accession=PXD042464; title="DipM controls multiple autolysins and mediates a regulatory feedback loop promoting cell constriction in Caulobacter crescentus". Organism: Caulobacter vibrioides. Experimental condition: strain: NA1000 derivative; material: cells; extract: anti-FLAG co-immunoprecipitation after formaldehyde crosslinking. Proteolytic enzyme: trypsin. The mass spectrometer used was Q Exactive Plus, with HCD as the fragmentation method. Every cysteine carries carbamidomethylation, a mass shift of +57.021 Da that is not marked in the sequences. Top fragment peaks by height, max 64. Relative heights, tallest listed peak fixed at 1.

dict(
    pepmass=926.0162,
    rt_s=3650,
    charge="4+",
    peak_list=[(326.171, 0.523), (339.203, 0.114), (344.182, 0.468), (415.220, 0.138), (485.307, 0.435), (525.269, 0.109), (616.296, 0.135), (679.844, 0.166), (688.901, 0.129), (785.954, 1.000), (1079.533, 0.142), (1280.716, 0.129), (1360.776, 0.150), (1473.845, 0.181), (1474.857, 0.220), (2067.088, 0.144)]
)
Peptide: LTELAADPAVAVTLAHSSKPASPPPPLTPAIMAPIQK 0.60
Peak identities:
b3-18 326.171
internal PIQ 339.203
b3 344.182
internal TELA 415.220
y4 485.307
y13^2+ 688.901
y15^2+ 785.954
y14 1473.845
y14 iso1 1474.857